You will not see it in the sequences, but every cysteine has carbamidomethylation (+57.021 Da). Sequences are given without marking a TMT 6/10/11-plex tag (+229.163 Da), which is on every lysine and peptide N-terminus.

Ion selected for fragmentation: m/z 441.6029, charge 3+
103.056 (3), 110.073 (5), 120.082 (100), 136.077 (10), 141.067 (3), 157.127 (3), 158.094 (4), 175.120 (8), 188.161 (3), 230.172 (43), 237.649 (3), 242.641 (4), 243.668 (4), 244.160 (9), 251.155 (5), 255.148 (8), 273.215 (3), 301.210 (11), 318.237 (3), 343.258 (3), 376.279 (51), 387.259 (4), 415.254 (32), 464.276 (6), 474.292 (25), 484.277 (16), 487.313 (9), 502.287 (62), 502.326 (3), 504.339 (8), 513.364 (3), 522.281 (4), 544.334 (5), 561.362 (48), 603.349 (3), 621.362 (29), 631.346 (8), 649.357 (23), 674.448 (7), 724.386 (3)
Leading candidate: ANSFLGQK
Estimated probability: 0.99
Modifications: only the fixed ones; Molecular formula: C54[13C]8H101N13[15N]2O16; Theoretical neutral mass: 1321.7760 Da; Matched intensity: 85%; Stretches of unproven order: none
Peak labels: Imm-F 120.082, b3 502.287, y1 376.279, y3 561.362, intact tag 230.172, b2 415.254, a4 621.362, a3 474.292, b4 649.357, b3-H2O 484.277, b1 301.210, y2-NH3 487.313, y2-NH3²⁺ 244.160, b4-H2O 631.346, y2 504.339, y4 674.448, y3-NH3 544.334, a2 387.259, a1 273.215

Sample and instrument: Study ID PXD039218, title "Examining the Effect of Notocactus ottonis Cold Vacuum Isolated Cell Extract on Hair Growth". Recorded for this sample: organism: Mus musculus; material: skin; treatment: vehicle (propylene glycol, ethanol, water); time: 1 week; fraction: 4. Digestion was done with trypsin. Precursors were fragmented using HCD; instrument: Q Exactive.